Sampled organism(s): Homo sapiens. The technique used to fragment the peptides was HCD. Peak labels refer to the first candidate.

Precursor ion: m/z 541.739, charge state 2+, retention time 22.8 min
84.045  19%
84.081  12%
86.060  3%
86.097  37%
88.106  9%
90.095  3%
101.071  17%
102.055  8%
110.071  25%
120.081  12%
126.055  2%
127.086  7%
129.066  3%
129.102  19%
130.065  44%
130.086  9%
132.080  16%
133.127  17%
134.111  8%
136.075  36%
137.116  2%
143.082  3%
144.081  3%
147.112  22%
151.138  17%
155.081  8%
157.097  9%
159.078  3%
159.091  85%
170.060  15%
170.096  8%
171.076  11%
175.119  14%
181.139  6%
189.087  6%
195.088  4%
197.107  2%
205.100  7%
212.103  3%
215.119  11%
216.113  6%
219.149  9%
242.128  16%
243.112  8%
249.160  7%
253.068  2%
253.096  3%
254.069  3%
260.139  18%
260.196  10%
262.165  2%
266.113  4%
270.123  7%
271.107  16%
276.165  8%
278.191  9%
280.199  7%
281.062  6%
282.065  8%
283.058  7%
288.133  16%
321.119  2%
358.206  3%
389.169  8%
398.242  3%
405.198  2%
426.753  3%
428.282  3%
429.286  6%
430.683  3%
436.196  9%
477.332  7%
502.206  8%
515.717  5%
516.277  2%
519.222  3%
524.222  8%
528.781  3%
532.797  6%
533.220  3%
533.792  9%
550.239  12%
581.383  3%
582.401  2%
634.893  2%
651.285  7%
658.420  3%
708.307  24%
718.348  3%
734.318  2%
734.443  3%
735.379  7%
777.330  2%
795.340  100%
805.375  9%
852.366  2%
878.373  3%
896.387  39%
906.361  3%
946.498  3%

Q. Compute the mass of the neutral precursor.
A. With 1.00728 as the proton mass, (m/z − 1.00728) × 2 = 1081.463 Da.

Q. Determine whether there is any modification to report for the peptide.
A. Yes; carbamidomethylation on C7.

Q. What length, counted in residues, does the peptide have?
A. Length: 9 residues.

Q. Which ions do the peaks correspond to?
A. 159.091 is immonium W, 175.119 is y1, 260.139 is a2, 270.123 is b2-H2O, 276.165 is y2, 288.133 is b2, 389.169 is y7-H2O++, 436.196 is y3, 533.220 is precursor-NH3++, 550.239 is y4, 651.285 is y5, 708.307 is y6, 777.330 is y7-H2O, 795.340 is y7, 878.373 is y8-H2O, 896.387 is y8

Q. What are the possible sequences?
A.
* WTSGTNC[Carbamidomethyl]TR (near certain, 99%)

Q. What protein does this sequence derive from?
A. Non-selective voltage-gated ion channel VDAC2 (VDAC2, P45880), residues 221 to 229.

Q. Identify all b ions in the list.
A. b2.